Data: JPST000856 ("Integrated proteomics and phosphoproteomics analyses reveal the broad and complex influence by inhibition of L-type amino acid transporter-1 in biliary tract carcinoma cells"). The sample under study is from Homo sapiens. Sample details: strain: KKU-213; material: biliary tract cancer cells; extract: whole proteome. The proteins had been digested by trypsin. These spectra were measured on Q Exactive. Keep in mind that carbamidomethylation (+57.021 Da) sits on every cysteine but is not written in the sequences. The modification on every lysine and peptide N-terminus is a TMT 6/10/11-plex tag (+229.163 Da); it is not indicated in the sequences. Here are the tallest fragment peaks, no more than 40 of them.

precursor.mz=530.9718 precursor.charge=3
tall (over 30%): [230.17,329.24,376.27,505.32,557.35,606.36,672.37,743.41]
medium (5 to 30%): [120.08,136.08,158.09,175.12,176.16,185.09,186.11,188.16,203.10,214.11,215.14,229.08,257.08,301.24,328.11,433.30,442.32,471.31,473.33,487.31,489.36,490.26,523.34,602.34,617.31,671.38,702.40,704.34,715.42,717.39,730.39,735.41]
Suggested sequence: VLDN[+0.9840]AIETEK
Posterior probability: 99%
Modifications: deamidation on N4; Mass error: +1.1 ppm; Share of listed intensity explained: 72%; Protein: Spectrin beta chain, non-erythrocytic 1 (SPTBN1, Q01082); Position in protein: 293-302; Protein's organism: Homo sapiens; Observed mass: 1589.894 Da; Order not fixed by the main ion series: none
Ions assigned:
- 230.17: tag ion
- 301.24: a1
- 329.24: b1
- 376.27: y1
- 442.32: b2
- 487.31: y2-H2O
- 505.32: y2
- 557.35: b3
- 606.36: y3
- 672.37: b4
- 715.42: a5
- 717.39: y4-H2O
- 735.41: y4
- 743.41: b5